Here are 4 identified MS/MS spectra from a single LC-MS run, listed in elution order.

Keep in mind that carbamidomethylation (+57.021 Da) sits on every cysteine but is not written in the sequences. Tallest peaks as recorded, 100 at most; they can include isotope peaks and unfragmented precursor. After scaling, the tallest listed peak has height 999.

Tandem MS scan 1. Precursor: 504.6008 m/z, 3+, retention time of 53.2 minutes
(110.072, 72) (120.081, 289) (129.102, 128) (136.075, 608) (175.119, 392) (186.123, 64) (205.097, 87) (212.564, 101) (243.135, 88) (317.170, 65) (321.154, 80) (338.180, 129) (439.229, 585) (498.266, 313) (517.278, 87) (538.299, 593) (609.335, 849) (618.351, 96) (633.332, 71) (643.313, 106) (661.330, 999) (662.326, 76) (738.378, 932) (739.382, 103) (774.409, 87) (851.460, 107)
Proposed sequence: SGKGPAYIEAVTYR - high, 99%
Peak annotations: imm. Y = 136.075, y1 = 175.119, GK internal = 186.123, IE internal = 243.135, y2-NH3 = 321.154, y2 = 338.180, y3 = 439.229, b6 = 498.266, y4 = 538.299, y5 = 609.335, a7 = 633.332, b7-H2O = 643.313, b7 = 661.330, y6 = 738.378, y6 isotope = 739.382, b8 = 774.409, y7 = 851.460

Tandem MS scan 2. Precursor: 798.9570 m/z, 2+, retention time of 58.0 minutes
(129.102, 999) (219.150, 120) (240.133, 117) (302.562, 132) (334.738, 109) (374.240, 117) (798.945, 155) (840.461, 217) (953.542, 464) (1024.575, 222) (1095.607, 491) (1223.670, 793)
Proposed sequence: LVRAEAEAIAAQKVGA - fairly high, 90%
Peak annotations: y4 = 374.240, b8 = 840.461, b9 = 953.542, b10 = 1024.575, b11 = 1095.607, b12 = 1223.670

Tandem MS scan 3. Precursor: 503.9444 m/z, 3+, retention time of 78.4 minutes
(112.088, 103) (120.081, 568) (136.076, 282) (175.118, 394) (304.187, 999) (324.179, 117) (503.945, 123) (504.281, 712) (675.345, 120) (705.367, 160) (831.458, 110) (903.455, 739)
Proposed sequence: FERELLDYLRR - fairly high, 90%
Peak annotations: imm. R-NH3 = 112.088, imm. F = 120.081, imm. Y = 136.076, y1 = 175.118, y4^2+ = 304.187, p^3+ = 503.945, b5 = 675.345, y5-NH3 = 705.367, b7 = 903.455

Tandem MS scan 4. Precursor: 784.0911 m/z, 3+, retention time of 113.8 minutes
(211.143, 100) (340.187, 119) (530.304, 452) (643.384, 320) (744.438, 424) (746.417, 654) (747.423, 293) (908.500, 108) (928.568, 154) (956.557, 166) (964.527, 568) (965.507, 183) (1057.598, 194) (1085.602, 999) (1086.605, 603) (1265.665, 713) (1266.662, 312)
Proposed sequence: SRFIIEPLEPGFGYTIGNALR - fairly high, 90%
Peak annotations: PL internal = 211.143, IEP internal = 340.187, y5 = 530.304, y6 = 643.384, y7 = 744.438, b6 = 746.417, b6 isotope = 747.423, a8 = 928.568, b8 = 956.557, y9 = 964.527, b9 = 1085.602, b9 isotope = 1086.605, y12 = 1265.665, y12 isotope = 1266.662

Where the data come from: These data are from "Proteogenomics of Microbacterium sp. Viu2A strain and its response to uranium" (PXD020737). The biological source of the sample is Microbacterium sp. Sample details: strain: Viu2A. Proteins were proteolysed with trypsin. Source instrument: Q Exactive HF.